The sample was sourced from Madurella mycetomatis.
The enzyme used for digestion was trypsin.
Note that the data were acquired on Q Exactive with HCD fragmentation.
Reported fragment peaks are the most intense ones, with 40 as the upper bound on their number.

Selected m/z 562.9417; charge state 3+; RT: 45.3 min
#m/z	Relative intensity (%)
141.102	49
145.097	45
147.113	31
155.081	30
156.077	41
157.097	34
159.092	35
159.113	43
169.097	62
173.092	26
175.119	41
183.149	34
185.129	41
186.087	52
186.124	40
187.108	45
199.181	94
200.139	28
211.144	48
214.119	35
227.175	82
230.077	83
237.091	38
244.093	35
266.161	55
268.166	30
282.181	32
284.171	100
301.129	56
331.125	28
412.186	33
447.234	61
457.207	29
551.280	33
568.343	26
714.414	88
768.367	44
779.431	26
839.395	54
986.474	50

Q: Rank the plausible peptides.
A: ATDNLSVFAASYYHK (0.99)

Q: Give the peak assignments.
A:
| m/z | ion |
|---|---|
| 284.171 | y2+ |
| 447.234 | y3+ |
| 266.161 | y2-H2O+ |
| 986.474 | y8+ |
| 145.097 | a2+ |
| 768.367 | y6+ |
| 147.113 | y1+ |
| 155.081 | b2-H2O+ |
| 331.125 | internal-TDN |
| 173.092 | b2+ |

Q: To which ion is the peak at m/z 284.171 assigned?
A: m/z 284.171 is y2+: the last 2 residues (HK), charge 1+.

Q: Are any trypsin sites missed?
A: No missed sites.